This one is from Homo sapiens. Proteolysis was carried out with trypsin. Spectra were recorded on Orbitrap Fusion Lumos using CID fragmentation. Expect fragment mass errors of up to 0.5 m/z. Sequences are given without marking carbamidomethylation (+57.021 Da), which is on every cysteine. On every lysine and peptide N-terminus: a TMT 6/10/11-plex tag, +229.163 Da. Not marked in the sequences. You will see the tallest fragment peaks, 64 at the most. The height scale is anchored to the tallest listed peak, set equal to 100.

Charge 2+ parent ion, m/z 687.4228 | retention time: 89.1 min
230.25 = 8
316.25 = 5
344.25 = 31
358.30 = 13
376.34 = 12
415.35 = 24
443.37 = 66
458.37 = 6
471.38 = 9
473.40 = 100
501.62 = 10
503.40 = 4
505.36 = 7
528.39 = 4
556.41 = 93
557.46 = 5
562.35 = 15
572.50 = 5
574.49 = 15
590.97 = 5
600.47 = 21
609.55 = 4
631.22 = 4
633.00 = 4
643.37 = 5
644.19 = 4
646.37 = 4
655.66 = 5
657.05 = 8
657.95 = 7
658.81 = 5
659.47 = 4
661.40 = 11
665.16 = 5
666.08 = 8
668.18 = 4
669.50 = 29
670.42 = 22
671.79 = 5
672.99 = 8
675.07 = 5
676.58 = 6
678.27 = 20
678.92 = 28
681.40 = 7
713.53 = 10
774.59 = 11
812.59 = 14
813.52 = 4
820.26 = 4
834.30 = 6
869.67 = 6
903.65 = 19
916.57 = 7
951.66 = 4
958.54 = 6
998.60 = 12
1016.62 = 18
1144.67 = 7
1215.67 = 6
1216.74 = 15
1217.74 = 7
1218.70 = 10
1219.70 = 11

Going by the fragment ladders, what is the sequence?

For precursor m/z 687.4228 and charge 2+: neutral mass 1372.831 Da.

Reading from the C-terminal end, the y series starts at water plus a proton (19.018):
y1 376.34: +357.32 = K(+229.16)
y2 505.36: +129.02 = E
y3 562.35: +56.99 = G
y4 661.40: +99.05 = V
y5 774.59: +113.19 = L/I
y6 903.65: +129.06 = E
y7 1016.62: +112.97 = L/I
Gap from the last y ion to MH+: 357.22 = Q with the terminal +229.16

b series, N-terminal residue first, counted from a proton (1.007):
b1 358.30: +357.29 = Q with the terminal +229.16
b2 471.38: +113.08 = L/I
b3 600.47: +129.09 = E
b4 713.53: +113.06 = L/I
b5 812.59: +99.06 = V
b6 869.67: +57.08 = G
b7 998.60: +128.93 = E
From: last b ion; to: whole peptide (MH+ - H2O); difference: 357.23 = K(+229.16)

QLEIVGEK matches; calculated mass 1372.833 Da. The ladders do not distinguish L from I.

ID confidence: 0.99
Ion assignments: a2+ 443.37, b3+ 600.47, prec-H2O++ 678.27, y6+ 903.65, y7+ 1016.62, y3+ 562.35, b5+ 812.59, b1+ 358.30, y1+ 376.34, b7+ 998.60, y4+ 661.40, y5+ 774.59, b4+ 713.53, b2+ 471.38, y2+ 505.36, b6+ 869.67, a3+ 572.50, y4-H2O+ 643.37, b5+ isotope 813.52